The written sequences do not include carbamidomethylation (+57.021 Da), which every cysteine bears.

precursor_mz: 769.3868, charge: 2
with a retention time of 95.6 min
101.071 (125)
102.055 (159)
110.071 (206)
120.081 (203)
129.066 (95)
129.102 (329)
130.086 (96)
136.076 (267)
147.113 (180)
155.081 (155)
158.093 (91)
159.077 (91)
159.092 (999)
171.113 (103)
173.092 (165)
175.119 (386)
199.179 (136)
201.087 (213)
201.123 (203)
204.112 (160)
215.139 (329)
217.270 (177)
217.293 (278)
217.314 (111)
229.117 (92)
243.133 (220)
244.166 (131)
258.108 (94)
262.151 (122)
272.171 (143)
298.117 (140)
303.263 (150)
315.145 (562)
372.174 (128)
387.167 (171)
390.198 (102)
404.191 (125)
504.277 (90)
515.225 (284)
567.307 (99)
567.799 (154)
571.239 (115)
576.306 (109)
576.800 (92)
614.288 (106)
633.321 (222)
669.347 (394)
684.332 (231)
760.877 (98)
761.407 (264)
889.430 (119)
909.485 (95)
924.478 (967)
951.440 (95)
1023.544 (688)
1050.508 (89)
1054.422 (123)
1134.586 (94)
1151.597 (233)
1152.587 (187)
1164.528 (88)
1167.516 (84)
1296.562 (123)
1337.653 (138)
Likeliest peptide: AEWQVYKEEISR
Confidence: 99%
Modifications: none
Chemical formula: C69H104N18O22
Calculated mass: 1536.7573 Da
Precursor error: +1.2 ppm
Intensity explained: 62%
Backbone bonds with an ion: 9 of 11
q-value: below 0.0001
Taxon: Homo sapiens
Precursor neutral mass: 1536.759 Da
Order not shown by the fragments: A1-E2, E9-I10
Identified fragments:
- 101.07: Imm-Q
- 102.06: Imm-E
- 136.08: Imm-Y
- 158.09: y1-NH3
- 159.09: Imm-W
- 173.09: a2
- 175.12: y1
- 201.09: b2
- 201.12: internal IS
- 215.14: internal EI-CO
- 243.13: internal EI
- 262.15: y2
- 315.15: internal WQ
- 372.17: internal EEI
- 387.17: b3
- 504.28: y4
- 515.23: b4
- 567.31: y9-H2O²⁺
- 567.80: y9-NH3²⁺
- 576.31: y9²⁺
- 614.29: b5
- 633.32: y5
- 669.35: y10²⁺
- 760.88: precursor-NH3²⁺
- 761.41: y6
- 924.48: y7
- 1023.54: y8
- 1134.59: y9-NH3
- 1151.60: y9

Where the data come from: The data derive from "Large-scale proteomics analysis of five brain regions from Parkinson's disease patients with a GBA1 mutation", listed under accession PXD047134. The sample was taken from Homo sapiens. Sample details: material: brain tissue; clinical group: control. Enzymatic digestion was performed using trypsin. The spectra come from Q Exactive HF, and fragmentation was by HCD.